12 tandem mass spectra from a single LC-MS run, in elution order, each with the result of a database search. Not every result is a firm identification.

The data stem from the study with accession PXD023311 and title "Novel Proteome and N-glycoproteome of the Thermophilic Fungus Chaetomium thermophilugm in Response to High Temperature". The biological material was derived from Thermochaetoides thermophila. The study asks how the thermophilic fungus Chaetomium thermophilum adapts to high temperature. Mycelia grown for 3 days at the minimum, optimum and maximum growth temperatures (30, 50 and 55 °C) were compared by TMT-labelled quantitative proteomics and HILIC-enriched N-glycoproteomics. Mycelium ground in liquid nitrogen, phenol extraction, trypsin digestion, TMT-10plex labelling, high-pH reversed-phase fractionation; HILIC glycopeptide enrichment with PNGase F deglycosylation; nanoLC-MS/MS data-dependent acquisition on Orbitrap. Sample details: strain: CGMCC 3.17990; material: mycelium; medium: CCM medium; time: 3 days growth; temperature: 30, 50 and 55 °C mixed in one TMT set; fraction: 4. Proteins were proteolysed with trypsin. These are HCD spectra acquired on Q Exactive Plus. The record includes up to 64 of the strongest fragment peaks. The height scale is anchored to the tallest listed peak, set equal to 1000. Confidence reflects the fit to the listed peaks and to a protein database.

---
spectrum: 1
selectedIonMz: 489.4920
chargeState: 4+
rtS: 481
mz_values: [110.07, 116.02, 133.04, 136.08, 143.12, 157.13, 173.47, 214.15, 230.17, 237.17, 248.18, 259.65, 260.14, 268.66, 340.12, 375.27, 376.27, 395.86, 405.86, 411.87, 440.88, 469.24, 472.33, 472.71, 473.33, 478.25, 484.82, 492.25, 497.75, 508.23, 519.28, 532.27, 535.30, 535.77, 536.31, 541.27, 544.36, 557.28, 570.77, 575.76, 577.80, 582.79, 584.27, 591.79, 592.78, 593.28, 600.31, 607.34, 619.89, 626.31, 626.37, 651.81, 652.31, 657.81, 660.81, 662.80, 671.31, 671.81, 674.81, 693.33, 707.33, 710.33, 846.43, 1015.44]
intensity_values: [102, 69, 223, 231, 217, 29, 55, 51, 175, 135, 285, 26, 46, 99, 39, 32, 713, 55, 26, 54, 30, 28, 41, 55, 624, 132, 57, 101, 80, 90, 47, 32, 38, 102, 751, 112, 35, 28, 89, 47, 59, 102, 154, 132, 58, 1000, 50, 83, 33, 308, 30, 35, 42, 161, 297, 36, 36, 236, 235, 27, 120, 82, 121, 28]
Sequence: [TMT6plex]-LASC[Carbamidomethyl]QH[Carbamidomethyl]SDYAC[Carbamidomethyl]K[TMT6plex], probability 0.30
Assigned peaks: [(593.28, "b8++"), (536.31, "y2"), (376.27, "y1"), (473.33, "a3"), (674.81, "b9++"), (136.08, "imm. Y"), (133.04, "imm. C(cam)"), (230.17, "cleaved tag"), (584.27, "b8-H2O++"), (110.07, "imm. H"), (535.77, "b7++"), (492.25, "b6++"), (268.66, "y2++"), (607.34, "y3"), (710.33, "b10++"), (519.28, "y2-NH3"), (260.14, "y2-NH3++")]

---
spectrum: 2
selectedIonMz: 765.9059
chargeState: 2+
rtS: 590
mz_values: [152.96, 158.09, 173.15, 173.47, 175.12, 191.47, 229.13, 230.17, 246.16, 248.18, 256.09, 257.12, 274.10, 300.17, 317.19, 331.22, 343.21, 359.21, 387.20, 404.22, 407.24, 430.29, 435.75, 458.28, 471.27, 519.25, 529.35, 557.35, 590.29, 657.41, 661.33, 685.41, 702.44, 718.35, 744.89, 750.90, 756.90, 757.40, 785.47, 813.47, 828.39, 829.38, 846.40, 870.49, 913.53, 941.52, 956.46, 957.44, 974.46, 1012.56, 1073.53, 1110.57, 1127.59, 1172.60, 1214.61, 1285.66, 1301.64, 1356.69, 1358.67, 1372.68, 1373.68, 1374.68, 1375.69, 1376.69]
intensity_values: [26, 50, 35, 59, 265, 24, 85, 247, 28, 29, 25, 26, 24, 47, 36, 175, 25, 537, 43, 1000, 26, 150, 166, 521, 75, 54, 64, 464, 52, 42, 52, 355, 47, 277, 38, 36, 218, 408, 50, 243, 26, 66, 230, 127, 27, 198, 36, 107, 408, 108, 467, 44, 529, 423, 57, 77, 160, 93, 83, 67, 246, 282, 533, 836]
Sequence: [TMT6plex]-EVVQQGAADSAAR, probability 0.99
Bonds covered: 12 of 12
Assigned peaks: [(404.22, "y4"), (359.21, "b1"), (1127.59, "b9"), (458.28, "b2"), (1073.53, "y11"), (557.35, "b3"), (1172.60, "y12"), (757.40, "p-NH3++"), (974.46, "y10"), (685.41, "b4"), (718.35, "y8"), (175.12, "y1"), (230.17, "cleaved tag"), (813.47, "b5"), (846.40, "y9"), (756.90, "p-H2O++"), (941.52, "b7"), (331.22, "a1"), (430.29, "a2"), (870.49, "b6"), (1012.56, "b8"), (957.44, "y10-NH3"), (1356.69, "b12"), (229.13, "y2-NH3"), (1285.66, "b11"), (829.38, "y9-NH3"), (529.35, "a3"), (1214.61, "b10"), (519.25, "y5"), (661.33, "y7"), (590.29, "y6"), (158.09, "y1-NH3"), (785.47, "a5"), (300.17, "y3-NH3"), (1110.57, "b9-NH3"), (387.20, "y4-NH3"), (657.41, "a4"), (956.46, "y10-H2O"), (317.19, "y3"), (246.16, "y2"), (913.53, "a7"), (257.12, "QQ internal"), (828.39, "y9-H2O"), (256.09, "ADS-H2O internal"), (274.10, "ADS internal")]

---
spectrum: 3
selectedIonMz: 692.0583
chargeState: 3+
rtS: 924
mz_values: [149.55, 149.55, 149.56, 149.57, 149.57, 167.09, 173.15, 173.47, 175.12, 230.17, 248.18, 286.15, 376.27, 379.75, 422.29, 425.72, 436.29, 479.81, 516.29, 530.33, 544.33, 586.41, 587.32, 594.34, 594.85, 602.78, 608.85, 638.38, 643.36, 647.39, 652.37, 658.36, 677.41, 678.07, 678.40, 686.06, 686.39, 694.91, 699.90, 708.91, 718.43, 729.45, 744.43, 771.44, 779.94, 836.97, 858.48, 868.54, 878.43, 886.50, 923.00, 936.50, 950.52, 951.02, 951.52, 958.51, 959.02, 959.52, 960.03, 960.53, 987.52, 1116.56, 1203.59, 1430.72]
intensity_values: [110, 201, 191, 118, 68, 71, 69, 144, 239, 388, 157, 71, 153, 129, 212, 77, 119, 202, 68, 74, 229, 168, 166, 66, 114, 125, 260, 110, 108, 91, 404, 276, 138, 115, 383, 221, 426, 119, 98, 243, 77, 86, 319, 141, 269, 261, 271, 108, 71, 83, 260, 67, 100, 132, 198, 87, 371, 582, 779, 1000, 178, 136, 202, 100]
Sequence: no confident match

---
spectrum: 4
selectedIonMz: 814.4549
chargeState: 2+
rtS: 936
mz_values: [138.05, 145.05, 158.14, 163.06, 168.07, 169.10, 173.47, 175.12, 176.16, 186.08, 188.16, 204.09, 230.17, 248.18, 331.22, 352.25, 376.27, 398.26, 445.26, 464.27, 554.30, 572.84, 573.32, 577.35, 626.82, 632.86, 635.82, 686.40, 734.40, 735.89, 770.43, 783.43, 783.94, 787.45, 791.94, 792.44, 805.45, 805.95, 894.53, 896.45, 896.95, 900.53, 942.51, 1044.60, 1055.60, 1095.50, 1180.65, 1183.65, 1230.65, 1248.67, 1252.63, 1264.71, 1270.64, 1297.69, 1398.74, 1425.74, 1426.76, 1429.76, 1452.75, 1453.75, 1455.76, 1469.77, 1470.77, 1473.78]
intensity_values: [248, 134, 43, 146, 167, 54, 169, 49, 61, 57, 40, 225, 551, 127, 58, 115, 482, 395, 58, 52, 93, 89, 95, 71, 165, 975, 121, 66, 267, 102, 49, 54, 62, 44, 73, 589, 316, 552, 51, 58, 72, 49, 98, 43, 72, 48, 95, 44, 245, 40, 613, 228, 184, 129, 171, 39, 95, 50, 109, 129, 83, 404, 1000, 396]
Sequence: [TMT6plex]-TNQITITNDK[TMT6plex] with a sodium ion in place of a proton (+21.982 Da) (unlocalised), probability 0.90
Assigned peaks: [(1252.63, "b9"), (805.95, "p-NH3++"), (230.17, "cleaved tag"), (376.27, "y1"), (805.45, "p-H2O++"), (1297.69, "y9"), (942.51, "y6"), (573.32, "b3"), (1055.60, "y7"), (686.40, "b4"), (445.26, "b2"), (331.22, "b1"), (900.53, "b6"), (770.43, "b5-NH3"), (787.45, "b5"), (1183.65, "y8")]

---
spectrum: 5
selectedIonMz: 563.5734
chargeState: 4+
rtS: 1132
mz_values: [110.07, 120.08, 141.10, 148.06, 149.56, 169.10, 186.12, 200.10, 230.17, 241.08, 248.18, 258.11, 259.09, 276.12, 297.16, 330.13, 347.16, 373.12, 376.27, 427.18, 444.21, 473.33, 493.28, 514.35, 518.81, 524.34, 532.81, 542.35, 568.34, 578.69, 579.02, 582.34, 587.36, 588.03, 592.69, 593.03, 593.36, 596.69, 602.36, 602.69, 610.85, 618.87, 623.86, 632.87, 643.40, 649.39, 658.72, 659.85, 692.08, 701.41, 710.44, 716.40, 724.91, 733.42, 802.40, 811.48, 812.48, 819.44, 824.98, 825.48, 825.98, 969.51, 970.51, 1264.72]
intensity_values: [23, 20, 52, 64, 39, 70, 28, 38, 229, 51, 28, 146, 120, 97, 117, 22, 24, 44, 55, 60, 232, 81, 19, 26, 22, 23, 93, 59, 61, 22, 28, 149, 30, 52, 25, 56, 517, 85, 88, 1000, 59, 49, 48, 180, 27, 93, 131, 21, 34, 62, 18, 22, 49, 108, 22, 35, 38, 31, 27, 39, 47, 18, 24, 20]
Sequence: [TMT6plex]-YVRPTFAVTPSK[TMT6plex]PAQE selected as M+2, probability 0.99
Bonds covered: 8 of 15
Assigned peaks: [(602.69, "b12+++"), (444.21, "y4"), (230.17, "cleaved tag"), (632.87, "b9++"), (582.34, "b8++"), (258.11, "y2-H2O"), (658.72, "b14+++"), (259.09, "y2-NH3"), (297.16, "PAQ internal"), (276.12, "y2"), (532.81, "b7++"), (169.10, "PA internal"), (148.06, "y1"), (701.41, "b15+++"), (427.18, "y4-NH3"), (542.35, "PSK[TMT6plex] internal"), (141.10, "PA-CO internal"), (724.91, "b11++"), (623.86, "b9-H2O++"), (200.10, "AQ internal"), (643.40, "TPSK[TMT6plex] internal"), (347.16, "y3"), (524.34, "PSK[TMT6plex]-H2O internal"), (716.40, "b11-NH3++"), (330.13, "y3-NH3"), (120.08, "imm. F"), (1264.72, "b9"), (493.28, "y7++"), (710.44, "PSK[TMT6plex]PA internal")]

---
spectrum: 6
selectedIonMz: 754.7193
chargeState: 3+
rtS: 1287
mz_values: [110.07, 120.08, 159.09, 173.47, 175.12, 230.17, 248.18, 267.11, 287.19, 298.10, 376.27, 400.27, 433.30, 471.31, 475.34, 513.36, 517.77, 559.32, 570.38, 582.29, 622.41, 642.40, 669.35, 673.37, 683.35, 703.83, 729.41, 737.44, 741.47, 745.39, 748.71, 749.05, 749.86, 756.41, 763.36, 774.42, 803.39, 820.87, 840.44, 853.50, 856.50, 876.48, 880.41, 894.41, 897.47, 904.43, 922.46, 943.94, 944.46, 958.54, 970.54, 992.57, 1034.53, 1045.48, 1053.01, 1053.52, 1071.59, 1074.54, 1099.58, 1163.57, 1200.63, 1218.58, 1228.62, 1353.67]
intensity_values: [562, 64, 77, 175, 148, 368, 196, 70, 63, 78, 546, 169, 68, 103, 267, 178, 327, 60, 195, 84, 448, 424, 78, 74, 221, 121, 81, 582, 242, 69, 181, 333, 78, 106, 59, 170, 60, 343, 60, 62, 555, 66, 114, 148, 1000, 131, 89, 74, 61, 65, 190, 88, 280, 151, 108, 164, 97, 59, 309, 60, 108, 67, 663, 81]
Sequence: [TMT6plex]-GIIEVDNEEHC[Carbamidomethyl]DFVK[TMT6plex], probability 0.99
Bonds covered: 14 of 14
Assigned peaks: [(897.47, "y5"), (1228.62, "b9"), (737.44, "y4"), (110.07, "imm. H"), (856.50, "b6"), (376.27, "y1"), (622.41, "y3"), (642.40, "b4"), (230.17, "cleaved tag"), (820.87, "b12++"), (749.05, "p-NH3+++"), (517.77, "y6++"), (1099.58, "b8"), (1034.53, "y6"), (475.34, "y2"), (741.47, "b5"), (683.35, "b10++"), (970.54, "b7"), (748.71, "p-H2O+++"), (513.36, "b3"), (400.27, "b2"), (894.41, "b13++"), (703.83, "y9++"), (1200.63, "a9"), (1071.59, "a8"), (582.29, "y7++"), (298.10, "HC[Carbamidomethyl] internal"), (943.94, "b14++"), (267.11, "EH internal"), (120.08, "imm. F"), (287.19, "b1"), (1163.57, "y7"), (763.36, "b11++")]

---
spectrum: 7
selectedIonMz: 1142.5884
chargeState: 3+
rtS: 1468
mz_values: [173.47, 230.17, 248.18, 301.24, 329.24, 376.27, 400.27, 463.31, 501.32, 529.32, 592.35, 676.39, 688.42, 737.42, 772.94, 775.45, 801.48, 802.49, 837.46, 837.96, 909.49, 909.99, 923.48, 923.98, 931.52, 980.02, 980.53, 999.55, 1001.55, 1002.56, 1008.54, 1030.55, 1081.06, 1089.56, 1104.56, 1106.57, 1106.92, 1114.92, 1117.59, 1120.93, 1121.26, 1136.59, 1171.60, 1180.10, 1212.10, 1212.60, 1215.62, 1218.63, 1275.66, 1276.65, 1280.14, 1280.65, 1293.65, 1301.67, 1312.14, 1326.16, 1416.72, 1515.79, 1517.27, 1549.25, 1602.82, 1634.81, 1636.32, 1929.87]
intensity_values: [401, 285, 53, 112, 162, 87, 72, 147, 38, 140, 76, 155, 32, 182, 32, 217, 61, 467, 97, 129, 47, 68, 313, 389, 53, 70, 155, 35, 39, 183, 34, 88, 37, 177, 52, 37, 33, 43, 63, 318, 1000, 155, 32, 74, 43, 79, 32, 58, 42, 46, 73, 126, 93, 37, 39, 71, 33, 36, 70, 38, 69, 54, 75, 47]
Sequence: [TMT6plex]-VAEFVPEK[TMT6plex]DAEGDITM[Oxidation]TDAEPIESK[TMT6plex] selected as M+1, probability 0.99
Bonds covered: 20 of 24
Assigned peaks: [(1121.26, "p-CH4SO+++ isotope"), (802.49, "y5"), (923.98, "b13++ isotope"), (1120.93, "p-CH4SO+++"), (923.48, "b13++"), (230.17, "cleaved tag"), (775.45, "b5"), (1002.56, "y7"), (737.42, "b9++"), (329.24, "b1"), (980.53, "b14++ isotope"), (676.39, "b4"), (1136.59, "p-NH3+++"), (463.31, "y2"), (529.32, "b3"), (837.96, "b11++ isotope"), (301.24, "a1"), (837.46, "b11++"), (1030.55, "b15++"), (376.27, "y1"), (1212.60, "y18++"), (592.35, "y3"), (400.27, "b2"), (980.02, "b14++"), (1117.59, "y8"), (1218.63, "y9"), (931.52, "y6"), (1212.10, "b18++"), (1001.55, "b7"), (1312.14, "b20++"), (501.32, "a3"), (1301.67, "y10-CH4SO"), (772.94, "b10++")]

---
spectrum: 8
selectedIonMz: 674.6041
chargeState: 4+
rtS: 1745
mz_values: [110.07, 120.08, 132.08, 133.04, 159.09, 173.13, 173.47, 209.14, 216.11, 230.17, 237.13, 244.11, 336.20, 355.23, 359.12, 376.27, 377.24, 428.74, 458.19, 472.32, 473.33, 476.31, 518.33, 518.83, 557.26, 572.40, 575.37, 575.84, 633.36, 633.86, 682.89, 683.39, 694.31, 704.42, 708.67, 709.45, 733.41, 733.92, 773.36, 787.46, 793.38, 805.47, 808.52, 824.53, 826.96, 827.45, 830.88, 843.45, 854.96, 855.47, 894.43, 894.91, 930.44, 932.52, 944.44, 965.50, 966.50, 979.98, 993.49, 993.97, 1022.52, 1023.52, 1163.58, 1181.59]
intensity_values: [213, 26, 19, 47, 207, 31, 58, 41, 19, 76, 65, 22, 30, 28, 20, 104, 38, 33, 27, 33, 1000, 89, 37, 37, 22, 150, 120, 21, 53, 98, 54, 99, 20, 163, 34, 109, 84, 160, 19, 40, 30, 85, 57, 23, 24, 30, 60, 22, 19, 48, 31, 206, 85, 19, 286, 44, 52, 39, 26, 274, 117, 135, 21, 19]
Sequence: unassigned

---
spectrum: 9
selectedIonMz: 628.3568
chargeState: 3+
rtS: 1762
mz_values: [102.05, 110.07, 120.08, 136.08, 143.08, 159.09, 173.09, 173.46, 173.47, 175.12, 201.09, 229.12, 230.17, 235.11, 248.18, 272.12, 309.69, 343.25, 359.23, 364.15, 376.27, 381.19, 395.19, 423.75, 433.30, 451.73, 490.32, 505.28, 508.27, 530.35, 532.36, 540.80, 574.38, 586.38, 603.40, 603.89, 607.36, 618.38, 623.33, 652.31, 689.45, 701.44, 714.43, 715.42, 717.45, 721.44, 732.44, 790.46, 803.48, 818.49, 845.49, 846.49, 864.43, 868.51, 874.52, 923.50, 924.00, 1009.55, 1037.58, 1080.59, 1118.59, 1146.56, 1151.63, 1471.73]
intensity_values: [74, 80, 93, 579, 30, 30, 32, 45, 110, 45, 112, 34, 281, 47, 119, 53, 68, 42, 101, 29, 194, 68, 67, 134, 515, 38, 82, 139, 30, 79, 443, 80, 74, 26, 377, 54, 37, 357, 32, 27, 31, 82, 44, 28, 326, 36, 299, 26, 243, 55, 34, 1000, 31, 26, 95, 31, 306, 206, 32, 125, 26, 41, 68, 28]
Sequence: no peptide assigned

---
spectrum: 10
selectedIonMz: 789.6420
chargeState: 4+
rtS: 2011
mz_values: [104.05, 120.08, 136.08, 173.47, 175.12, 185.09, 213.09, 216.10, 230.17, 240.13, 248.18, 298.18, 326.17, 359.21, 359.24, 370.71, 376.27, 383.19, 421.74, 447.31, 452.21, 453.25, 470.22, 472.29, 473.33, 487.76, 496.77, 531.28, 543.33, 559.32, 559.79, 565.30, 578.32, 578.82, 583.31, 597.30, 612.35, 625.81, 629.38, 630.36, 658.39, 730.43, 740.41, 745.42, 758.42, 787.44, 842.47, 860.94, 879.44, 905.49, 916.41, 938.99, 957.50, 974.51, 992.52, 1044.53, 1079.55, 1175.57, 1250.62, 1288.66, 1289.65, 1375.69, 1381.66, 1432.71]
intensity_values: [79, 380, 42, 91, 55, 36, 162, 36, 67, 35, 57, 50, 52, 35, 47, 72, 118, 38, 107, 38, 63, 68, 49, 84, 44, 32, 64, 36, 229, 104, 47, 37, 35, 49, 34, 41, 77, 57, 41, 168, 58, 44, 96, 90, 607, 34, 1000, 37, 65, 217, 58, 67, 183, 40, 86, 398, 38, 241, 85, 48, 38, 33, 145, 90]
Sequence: [TMT6plex]-ELASQFSSGGGM[Oxidation]PDIGSLMSDPSVAELAR selected as M+1, probability 0.90
Bonds covered: 22 of 28
Assigned peaks: [(842.47, "y8"), (758.42, "b5"), (1044.53, "y10"), (120.08, "imm. F"), (1175.57, "y11"), (543.33, "b3"), (905.49, "b6"), (957.50, "y9"), (630.36, "b4"), (213.09, "PD internal"), (421.74, "y8++"), (559.32, "y5"), (740.41, "b5-H2O"), (1432.71, "y14"), (745.42, "y7"), (992.52, "b7"), (1250.62, "b11"), (472.29, "b2"), (104.05, "imm. M"), (612.35, "b4-H2O"), (230.17, "cleaved tag"), (879.44, "y17++"), (658.39, "y6"), (175.12, "y1"), (326.17, "PDI internal"), (470.22, "PDIGS internal"), (1288.66, "y12"), (359.24, "y3"), (730.43, "a5"), (974.51, "b7-H2O"), (383.19, "PDIG internal"), (1079.55, "b8"), (216.10, "SQ internal"), (185.09, "PS internal"), (359.21, "b1"), (583.31, "PDIGSL internal"), (1375.69, "y13")]

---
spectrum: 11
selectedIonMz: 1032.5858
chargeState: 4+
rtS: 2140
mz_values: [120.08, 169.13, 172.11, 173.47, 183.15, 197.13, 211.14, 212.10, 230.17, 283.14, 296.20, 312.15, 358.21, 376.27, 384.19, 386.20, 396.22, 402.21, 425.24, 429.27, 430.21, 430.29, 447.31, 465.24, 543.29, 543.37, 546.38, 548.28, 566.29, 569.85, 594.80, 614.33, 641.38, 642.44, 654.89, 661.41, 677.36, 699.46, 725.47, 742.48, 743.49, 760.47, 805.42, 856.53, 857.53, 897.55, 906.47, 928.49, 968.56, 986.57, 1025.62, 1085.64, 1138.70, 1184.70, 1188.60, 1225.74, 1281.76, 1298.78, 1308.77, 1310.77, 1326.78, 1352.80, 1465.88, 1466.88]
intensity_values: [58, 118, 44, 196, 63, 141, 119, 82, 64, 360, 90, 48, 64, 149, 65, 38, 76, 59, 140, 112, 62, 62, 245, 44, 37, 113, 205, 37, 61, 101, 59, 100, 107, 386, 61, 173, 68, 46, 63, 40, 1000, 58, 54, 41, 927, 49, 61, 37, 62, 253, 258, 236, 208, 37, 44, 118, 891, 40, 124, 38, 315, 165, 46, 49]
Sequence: [TMT6plex]-TVLVTPGQLSTPLFYGVQTPNAFLAPVVEPVDVAK[TMT6plex] selected as M+1, probability 0.95
Bonds covered: 21 of 34
Assigned peaks: [(743.49, "b5"), (857.53, "y6"), (1281.76, "y10"), (642.44, "b4"), (283.14, "PGQ internal"), (1326.78, "b11"), (1025.62, "b8"), (986.57, "y7"), (447.31, "y2"), (1085.64, "y8"), (1138.70, "b9"), (546.38, "y3"), (661.41, "y4"), (1352.80, "y11"), (376.27, "y1"), (197.13, "PV internal"), (425.24, "PVVE internal"), (1308.77, "b11-H2O"), (211.14, "PL internal"), (1225.74, "b10"), (169.13, "PV-CO internal"), (543.37, "b3"), (429.27, "y6++"), (641.38, "y10++"), (614.33, "PNAFLA internal"), (296.20, "PVV internal"), (212.10, "PN internal"), (396.22, "PGQL internal"), (677.36, "PLFYGV internal"), (384.19, "TPGQ internal"), (230.17, "cleaved tag"), (358.21, "PLF internal"), (183.15, "PL-CO internal"), (725.47, "b5-H2O"), (968.56, "y7-H2O"), (430.21, "PNAF internal"), (430.29, "b2"), (760.47, "y5"), (120.08, "imm. F"), (897.55, "b7"), (1466.88, "y12 isotope"), (312.15, "PVD internal"), (1465.88, "y12"), (1298.78, "a11"), (386.20, "GQLS internal"), (543.29, "PNAFL internal"), (1184.70, "y9")]

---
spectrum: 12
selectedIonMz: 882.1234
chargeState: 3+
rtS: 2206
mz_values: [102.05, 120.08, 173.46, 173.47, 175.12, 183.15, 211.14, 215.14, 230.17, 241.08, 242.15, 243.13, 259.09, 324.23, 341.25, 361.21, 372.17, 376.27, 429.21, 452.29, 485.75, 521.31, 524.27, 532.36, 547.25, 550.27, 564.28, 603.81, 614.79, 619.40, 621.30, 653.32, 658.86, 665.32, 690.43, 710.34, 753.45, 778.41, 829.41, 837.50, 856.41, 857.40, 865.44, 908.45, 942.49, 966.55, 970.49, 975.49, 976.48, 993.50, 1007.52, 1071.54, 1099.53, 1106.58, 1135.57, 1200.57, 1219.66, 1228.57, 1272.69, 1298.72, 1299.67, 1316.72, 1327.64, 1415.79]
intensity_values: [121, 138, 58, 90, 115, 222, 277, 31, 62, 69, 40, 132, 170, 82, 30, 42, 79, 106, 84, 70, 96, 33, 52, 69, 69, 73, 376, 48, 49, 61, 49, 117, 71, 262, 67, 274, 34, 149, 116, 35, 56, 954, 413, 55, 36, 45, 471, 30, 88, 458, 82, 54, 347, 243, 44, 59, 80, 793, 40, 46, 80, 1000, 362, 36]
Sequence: [TMT6plex]-MYEGFLEEVPLLQSLTPYER selected as M+1, probability 0.99
Bonds covered: 17 of 19
Assigned peaks: [(1316.72, "y11"), (857.40, "b5"), (1228.57, "b8"), (970.49, "b6"), (993.50, "y8"), (865.44, "y7"), (564.28, "y4"), (1327.64, "b9"), (1099.53, "b7"), (211.14, "PL internal"), (710.34, "b4"), (665.32, "y5"), (1106.58, "y9"), (183.15, "PL-CO internal"), (259.09, "EE internal"), (778.41, "y6"), (120.08, "imm. F"), (243.13, "LE internal"), (102.05, "imm. E"), (653.32, "b3"), (829.41, "a5"), (175.12, "y1"), (976.48, "y8-NH3"), (324.23, "PLL internal"), (1219.66, "y10"), (372.17, "LEE internal"), (658.86, "y11++"), (452.29, "PLLQ internal"), (547.25, "y4-NH3"), (241.08, "EE-H2O internal"), (230.17, "cleaved tag"), (524.27, "b2"), (1298.72, "y11-H2O"), (361.21, "b1"), (242.15, "LQ internal"), (942.49, "a6"), (1415.79, "y12"), (215.14, "LT internal"), (975.49, "y8-H2O")]